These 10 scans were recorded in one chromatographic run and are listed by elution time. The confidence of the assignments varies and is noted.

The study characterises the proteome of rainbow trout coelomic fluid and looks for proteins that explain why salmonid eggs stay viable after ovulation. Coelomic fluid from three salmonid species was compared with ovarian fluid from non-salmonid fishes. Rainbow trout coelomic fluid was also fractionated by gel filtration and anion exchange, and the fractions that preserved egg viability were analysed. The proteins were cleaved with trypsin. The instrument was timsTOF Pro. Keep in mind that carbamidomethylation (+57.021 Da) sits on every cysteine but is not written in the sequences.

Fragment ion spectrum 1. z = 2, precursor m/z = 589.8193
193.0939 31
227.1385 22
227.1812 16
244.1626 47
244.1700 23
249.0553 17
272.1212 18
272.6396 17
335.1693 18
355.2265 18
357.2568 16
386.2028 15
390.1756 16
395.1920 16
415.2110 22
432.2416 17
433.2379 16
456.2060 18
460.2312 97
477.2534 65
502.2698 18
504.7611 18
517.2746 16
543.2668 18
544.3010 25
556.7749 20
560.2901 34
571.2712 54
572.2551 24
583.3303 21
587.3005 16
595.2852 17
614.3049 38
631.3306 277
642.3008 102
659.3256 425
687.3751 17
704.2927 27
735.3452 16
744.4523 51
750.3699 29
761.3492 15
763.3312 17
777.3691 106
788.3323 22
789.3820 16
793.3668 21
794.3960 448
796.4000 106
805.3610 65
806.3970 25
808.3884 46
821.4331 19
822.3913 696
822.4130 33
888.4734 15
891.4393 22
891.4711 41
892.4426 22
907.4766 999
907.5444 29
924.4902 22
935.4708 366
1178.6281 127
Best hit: RMTAQAYIPK
Certainty: 90%
Intensity explained: 73%
Identified fragments: y2-NH3 at 227.1385 | y2 at 244.1626 | b4 at 460.2312 | a6 at 631.3306 | b6-NH3 at 642.3008 | b6 at 659.3256 | a7 at 794.3960 | b7-NH3 at 805.3610 | b7 at 822.3913 | a8 at 907.4766 | b8 at 935.4708 | p at 1178.6281

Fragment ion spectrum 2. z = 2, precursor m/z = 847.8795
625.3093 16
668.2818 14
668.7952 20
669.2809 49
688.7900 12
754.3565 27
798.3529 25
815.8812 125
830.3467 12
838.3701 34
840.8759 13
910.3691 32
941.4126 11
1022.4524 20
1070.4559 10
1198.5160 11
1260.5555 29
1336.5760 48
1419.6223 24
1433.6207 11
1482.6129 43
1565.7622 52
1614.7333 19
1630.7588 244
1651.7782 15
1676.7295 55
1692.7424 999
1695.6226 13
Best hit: VLM[+15.9949]HQEDGM[+15.9949]VSGFGR
Certainty: 90%
Intensity explained: 14%
Identified fragments: b5 at 625.3093 | y12 2+ at 668.2818 | b6 at 754.3565 | y14 2+ at 798.3529 | p-CH4SO 2+ at 815.8812 | y9 at 941.4126 | y10 at 1070.4559 | y11 at 1198.5160 | y13 at 1482.6129

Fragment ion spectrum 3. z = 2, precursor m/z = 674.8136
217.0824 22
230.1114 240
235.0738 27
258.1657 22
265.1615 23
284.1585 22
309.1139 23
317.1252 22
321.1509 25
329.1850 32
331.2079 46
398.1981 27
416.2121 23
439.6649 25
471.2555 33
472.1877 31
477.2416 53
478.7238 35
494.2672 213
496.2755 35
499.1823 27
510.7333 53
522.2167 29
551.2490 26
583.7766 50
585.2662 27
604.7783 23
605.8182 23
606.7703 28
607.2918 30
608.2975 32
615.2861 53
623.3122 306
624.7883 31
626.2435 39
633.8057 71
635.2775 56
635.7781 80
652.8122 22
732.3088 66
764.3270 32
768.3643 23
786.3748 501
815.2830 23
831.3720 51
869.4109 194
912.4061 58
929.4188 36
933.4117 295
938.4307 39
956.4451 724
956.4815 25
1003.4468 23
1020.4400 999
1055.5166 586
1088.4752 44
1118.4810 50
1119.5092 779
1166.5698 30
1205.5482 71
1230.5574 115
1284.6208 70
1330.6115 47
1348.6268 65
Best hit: TQVSM[+15.9949]YEYGVR
Certainty: 99%
Intensity explained: 74%
Identified fragments: b2 at 230.1114 | internal SM[+15.9949] at 235.0738 | y3 at 331.2079 | b4-H2O at 398.1981 | b4 at 416.2121 | y4-NH3 at 477.2416 | y4 at 494.2672 | y9-H2O 2+ at 551.2490 | y10-H2O 2+ at 615.2861 | y5 at 623.3122 | y6-H2O at 768.3643 | y6 at 786.3748 | y7-CH4SO at 869.4109 | y7 at 933.4117 | y8-CH4SO at 956.4451 | y8 at 1020.4400 | y9-CH4SO at 1055.5166 | y9 at 1119.5092

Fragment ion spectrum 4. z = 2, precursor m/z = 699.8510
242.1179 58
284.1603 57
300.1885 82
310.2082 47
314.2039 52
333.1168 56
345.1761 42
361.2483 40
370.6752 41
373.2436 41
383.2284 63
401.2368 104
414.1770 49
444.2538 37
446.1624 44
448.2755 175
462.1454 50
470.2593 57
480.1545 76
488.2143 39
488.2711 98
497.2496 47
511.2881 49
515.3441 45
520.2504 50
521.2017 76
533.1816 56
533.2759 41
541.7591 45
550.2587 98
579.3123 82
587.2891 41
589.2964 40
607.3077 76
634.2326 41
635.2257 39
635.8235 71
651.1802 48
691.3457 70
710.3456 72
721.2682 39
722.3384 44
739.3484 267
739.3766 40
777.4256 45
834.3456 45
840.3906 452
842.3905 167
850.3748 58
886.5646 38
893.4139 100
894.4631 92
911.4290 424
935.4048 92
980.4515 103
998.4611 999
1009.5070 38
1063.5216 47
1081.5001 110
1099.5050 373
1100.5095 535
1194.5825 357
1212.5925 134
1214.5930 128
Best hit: SVLTSATCMSTLK
Certainty: 99%
Intensity explained: 61%
Identified fragments: b3 at 300.1885 | internal VLT at 314.2039 | y3 at 361.2483 | a4 at 373.2436 | b4-H2O at 383.2284 | b4 at 401.2368 | y4 at 448.2755 | b5-H2O at 470.2593 | internal TCMS at 480.1545 | b5 at 488.2711 | y10 2+ at 550.2587 | y5 at 579.3123 | p-NH3 2+ at 691.3457 | y6 at 739.3484 | y7 at 840.3906 | y8-H2O at 893.4139 | y8 at 911.4290 | y9-H2O at 980.4515 | y9 at 998.4611 | y10-H2O at 1081.5001 | y10 at 1099.5050 | y11-H2O at 1194.5825 | y11 at 1212.5925

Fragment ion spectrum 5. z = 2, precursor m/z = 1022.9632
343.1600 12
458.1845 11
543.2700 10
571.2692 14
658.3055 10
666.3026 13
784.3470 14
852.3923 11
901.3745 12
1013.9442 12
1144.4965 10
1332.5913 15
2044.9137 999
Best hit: DVQDLSGSVSGVDNSHWDK
Certainty: 90%
Intensity explained: 96%
Identified fragments: b3 at 343.1600 | b4 at 458.1845 | b5 at 571.2692 | b6 at 658.3055 | b8-H2O at 784.3470 | y7 at 901.3745 | p-H2O 2+ at 1013.9442 | y10 at 1144.4965 | p at 2044.9137

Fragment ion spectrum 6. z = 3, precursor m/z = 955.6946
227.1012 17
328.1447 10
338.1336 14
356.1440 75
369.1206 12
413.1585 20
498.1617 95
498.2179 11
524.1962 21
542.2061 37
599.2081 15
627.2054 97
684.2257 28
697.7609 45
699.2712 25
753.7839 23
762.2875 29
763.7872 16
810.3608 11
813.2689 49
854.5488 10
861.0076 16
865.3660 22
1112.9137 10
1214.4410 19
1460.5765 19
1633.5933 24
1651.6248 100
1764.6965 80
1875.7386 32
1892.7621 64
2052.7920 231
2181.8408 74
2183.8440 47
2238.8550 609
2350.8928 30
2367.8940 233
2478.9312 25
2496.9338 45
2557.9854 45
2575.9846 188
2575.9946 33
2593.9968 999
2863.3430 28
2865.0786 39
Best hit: [-17.0265]-QCPEEGECQIQEDHCGDMFACGPK
Certainty: 99%
Intensity explained: 85%
Identified fragments: internal PE at 227.1012 | internal PEE-H2O at 338.1336 | internal PEE at 356.1440 | b3 at 369.1206 | b4 at 498.1617 | internal PEEGE at 542.2061 | a5 at 599.2081 | b5 at 627.2054 | b6 at 684.2257 | y12 2+ at 697.7609 | y13 2+ at 762.2875 | y7 at 810.3608 | b7 at 813.2689 | b10 at 1214.4410 | y14-H2O at 1633.5933 | y14 at 1651.6248 | y15 at 1764.6965 | y16-NH3 at 1875.7386 | y16 at 1892.7621 | y17 at 2052.7920 | y18 at 2181.8408 | y19 at 2238.8550 | y20-NH3 at 2350.8928 | y20 at 2367.8940 | y21-H2O at 2478.9312 | y21 at 2496.9338 | y22-H2O at 2575.9946 | y22 at 2593.9968

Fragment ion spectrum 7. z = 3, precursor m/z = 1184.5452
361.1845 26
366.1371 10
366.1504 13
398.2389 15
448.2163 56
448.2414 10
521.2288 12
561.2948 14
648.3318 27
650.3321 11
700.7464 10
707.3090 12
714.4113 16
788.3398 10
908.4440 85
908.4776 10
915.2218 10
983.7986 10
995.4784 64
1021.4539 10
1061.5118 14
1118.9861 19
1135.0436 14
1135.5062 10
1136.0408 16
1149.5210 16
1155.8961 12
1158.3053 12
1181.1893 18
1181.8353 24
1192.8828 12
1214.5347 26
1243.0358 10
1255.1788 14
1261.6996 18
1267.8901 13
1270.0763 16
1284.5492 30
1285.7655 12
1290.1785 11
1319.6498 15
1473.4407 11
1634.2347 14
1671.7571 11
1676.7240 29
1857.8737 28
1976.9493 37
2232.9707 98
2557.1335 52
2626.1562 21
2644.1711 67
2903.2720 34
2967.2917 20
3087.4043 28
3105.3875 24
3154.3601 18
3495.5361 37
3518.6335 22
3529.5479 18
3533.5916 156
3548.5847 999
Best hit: NAVITSKPEESYPDGSSLTYECQSPYSISGER
Certainty: 90%
Intensity explained: 31%
Identified fragments: y3 at 361.1845 | b4 at 398.2389 | y4 at 448.2163 | y5 at 561.2948 | y6 at 648.3318 | b7 at 714.4113 | y13 2+ at 788.3398 | y8 at 908.4440 | y9 at 995.4784 | b20-H2O 2+ at 1061.5118 | b21 2+ at 1135.0436 | b23-H2O 2+ at 1270.0763 | b12 at 1319.6498 | y29 2+ at 1634.2347 | y14 at 1676.7240 | b18-H2O at 1857.8737 | b19 at 1976.9493 | y20 at 2232.9707 | b23 at 2557.1335 | b24-H2O at 2626.1562 | b24 at 2644.1711 | b28-NH3 at 3087.4043 | y28 at 3154.3601

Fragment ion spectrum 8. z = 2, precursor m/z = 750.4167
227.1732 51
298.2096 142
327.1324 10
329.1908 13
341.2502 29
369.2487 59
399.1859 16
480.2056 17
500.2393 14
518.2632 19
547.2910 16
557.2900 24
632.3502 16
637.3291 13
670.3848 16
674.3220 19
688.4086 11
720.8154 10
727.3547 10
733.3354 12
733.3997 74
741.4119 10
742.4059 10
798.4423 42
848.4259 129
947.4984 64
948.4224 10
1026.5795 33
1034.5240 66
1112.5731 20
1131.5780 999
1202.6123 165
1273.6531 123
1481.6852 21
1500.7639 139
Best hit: ILAAPSVDTLNVMR
Certainty: 99%
Intensity explained: 80%
Identified fragments: b2 at 227.1732 | b3 at 298.2096 | b4 at 369.2487 | internal PSVD at 399.1859 | y10-H2O 2+ at 557.2900 | y5 at 632.3502 | y12 2+ at 637.3291 | y6 at 733.3997 | p-H2O 2+ at 741.4119 | y7 at 848.4259 | y8 at 947.4984 | y9 at 1034.5240 | y10 at 1131.5780 | y11 at 1202.6123 | y12 at 1273.6531

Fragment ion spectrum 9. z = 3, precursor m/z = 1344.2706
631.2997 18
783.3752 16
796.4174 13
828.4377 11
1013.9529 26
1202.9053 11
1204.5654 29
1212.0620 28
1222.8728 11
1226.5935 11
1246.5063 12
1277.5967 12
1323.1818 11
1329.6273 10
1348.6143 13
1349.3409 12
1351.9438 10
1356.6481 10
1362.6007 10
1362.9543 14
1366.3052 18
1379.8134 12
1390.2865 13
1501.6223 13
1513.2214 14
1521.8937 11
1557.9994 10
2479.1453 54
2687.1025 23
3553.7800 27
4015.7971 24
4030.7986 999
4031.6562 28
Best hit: DSVDITCSEGFDLIGPAQVMCGPDGQWQALPECHLK
Certainty: 60%
Identified fragments: b6 at 631.2997 | y6 at 783.3752 | y17 2+ at 1013.9529 | y22 at 2479.1453 | p at 4030.7986

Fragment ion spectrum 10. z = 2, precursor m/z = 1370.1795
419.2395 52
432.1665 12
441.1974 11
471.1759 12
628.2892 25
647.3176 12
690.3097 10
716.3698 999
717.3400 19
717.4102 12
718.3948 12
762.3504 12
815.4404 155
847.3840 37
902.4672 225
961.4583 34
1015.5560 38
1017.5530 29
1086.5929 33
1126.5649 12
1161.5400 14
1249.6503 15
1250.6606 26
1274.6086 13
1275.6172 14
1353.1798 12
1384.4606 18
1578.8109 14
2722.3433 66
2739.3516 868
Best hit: STQDTIMALEALSEYALSVPEAPFR
Certainty: 90%
Intensity explained: 89%
Identified fragments: y3 at 419.2395 | b4 at 432.1665 | b6-H2O at 628.2892 | y6 at 716.3698 | y7 at 815.4404 | y8 at 902.4672 | b9 at 961.4583 | y9 at 1015.5560 | y10 at 1086.5929 | b11 at 1161.5400 | y11 at 1249.6503 | b12 at 1274.6086 | b12 isotope at 1275.6172 | y14 at 1578.8109 | p at 2739.3516